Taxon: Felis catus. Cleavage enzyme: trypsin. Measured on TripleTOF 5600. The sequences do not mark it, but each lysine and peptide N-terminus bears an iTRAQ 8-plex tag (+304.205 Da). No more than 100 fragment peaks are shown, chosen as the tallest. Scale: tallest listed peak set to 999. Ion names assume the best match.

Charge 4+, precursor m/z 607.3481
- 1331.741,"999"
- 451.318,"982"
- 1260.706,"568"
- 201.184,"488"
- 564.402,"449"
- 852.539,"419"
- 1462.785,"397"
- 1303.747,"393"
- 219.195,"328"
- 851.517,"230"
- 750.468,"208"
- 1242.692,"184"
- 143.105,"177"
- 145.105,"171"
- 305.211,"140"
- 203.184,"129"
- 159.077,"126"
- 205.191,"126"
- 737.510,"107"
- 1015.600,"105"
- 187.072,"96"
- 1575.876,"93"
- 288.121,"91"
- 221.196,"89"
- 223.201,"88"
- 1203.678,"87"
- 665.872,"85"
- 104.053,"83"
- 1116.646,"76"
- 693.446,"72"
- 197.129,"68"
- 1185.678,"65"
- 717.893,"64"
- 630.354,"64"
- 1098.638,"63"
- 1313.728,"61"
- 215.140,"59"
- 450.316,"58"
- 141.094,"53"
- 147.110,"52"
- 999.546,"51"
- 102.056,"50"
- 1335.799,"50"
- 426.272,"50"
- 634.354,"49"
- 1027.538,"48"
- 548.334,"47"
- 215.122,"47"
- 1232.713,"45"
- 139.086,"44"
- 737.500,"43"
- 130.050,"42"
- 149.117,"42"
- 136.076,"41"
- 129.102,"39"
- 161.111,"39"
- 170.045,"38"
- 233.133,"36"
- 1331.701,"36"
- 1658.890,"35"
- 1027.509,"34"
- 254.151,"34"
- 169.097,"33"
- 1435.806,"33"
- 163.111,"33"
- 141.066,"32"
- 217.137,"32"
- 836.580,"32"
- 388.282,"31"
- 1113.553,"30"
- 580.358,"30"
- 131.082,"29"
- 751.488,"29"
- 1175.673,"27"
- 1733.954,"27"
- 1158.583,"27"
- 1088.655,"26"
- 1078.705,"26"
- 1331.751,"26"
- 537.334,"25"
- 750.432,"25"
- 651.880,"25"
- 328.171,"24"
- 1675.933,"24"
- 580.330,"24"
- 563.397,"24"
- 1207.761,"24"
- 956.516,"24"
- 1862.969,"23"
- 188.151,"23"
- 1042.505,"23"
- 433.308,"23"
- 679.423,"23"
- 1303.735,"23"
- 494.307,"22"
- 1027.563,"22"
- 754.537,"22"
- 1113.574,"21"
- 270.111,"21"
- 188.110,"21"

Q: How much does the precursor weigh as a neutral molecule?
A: Neutral mass = 4 × (m/z − 1.00728) = 2425.363 Da.

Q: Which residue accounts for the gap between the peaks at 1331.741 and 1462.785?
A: For a gap of 131.044, the match is methionine (M), with residue mass 131.040.

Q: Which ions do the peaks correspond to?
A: 102.06: immonium E | 104.05: immonium M | 131.08: int TG-28 | 136.08: immonium Y | 141.07: int TG-18 | 159.08: int TG | 187.07: int GE | 197.13: int LT-18 | 215.14: int LT | 270.11: int TGE-18 | 288.12: int TGE | 305.21: cleaved tag | 433.31: y1-18 | 451.32: y1 | 564.40: y2 | 693.45: y3 | 737.51: b1 | 750.47: y4 | 851.52: y5 | 852.54: b2 | 1015.60: b3 | 1088.66: a4 | 1098.64: b4-18 | 1116.65: b4 | 1185.68: b5-18 | 1203.68: b5 | 1232.71: a6 | 1242.69: b6-18 | 1260.71: b6 | 1303.75: a7 | 1313.73: b7-18 | 1331.74: b7 | 1462.79: b8 | 1575.88: b9 | 1658.89: b10-18 | 1733.95: b11 | 1862.97: b12

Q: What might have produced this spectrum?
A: KDYTSGAMLTGELK
Confidence in the match: 99%
Runners-up: none

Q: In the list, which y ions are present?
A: y1, y2, y3, y4 and y5.

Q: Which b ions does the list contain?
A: b1, b2, b3, b4, b5, b6, b7, b8, b9, b11 and b12.

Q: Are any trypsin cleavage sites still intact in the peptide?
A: 1, after K1.